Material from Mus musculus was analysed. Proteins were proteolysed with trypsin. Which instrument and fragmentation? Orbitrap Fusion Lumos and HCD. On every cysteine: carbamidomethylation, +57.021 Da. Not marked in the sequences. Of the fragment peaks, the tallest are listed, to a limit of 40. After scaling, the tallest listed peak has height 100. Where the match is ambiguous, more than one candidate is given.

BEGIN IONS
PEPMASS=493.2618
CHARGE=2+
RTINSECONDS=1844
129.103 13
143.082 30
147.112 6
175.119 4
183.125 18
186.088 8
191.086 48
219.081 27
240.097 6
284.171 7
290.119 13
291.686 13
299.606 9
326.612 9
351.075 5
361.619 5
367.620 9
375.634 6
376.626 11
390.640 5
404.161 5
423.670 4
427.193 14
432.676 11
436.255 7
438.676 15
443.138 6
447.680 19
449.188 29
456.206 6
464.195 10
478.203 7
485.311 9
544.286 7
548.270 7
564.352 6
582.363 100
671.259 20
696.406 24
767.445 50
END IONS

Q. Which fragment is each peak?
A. 147.112 y1 +K; 485.311 y5; 582.363 y6 +P; 291.686 y6 2+; 696.406 y7 +N; 767.445 y8 +A; 219.081 b2 +SM; 290.119 b3 +A; 404.161 b4 +N; 129.103 y1-H2O; 191.086 a2; 143.082 int AA; 186.088 int AN; 436.255 int PPAAV

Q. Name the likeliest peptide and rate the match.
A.
1. SMANPPAAVK (confident)

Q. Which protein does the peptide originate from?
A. Cytoplasmic dynein 1 heavy chain 1 (Dync1h1, Q9JHU4), residues 3307 to 3316.

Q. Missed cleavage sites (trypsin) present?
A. None were missed.

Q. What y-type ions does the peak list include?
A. y1, y5, y6, y7 and y8.